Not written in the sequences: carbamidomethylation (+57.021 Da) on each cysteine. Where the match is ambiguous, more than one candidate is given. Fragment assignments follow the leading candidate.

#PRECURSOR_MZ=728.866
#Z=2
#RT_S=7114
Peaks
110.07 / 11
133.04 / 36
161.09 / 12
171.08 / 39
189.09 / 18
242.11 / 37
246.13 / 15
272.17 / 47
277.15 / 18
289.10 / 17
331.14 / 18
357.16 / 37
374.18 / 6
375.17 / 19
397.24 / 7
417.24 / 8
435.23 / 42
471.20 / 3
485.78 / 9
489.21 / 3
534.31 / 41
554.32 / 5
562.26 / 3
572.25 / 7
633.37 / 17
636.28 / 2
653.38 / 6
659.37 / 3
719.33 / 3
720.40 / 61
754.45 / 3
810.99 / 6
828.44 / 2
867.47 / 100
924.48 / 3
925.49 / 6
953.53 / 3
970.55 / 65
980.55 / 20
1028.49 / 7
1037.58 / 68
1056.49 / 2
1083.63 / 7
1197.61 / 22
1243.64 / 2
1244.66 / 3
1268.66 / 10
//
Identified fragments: 133.04 immonium C(cam), 161.09 a2, 171.08 b2-18, 189.09 b2, 242.11 b3-18, 272.17 y2, 289.10 int. ACG, 331.14 int. CGL, 435.23 y3, 534.31 y4, 572.25 b6-18, 633.37 y5, 720.40 y6, 867.47 y7, 980.55 y8, 1037.58 y9, 1197.61 y10, 1268.66 y11
Top candidate: TSACGLFSVVYPR
Confidence: secure
Calculated monoisotopic mass: 1455.7180 Da; Matched intensity: 70%; From protein: Probable serine/threonine-protein phosphatase PP2A regulatory subunit (paa-1, Q09543); Position in protein: 147-159; Residues the ladder does not order: T1-S2, P12-R13

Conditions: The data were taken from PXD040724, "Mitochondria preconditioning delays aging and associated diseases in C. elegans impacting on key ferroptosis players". The sample derives from Caenorhabditis elegans. Sample conditions: material: whole worms; extract: tryptic digest of worm lysate. The protease used was trypsin. Acquired on Q Exactive.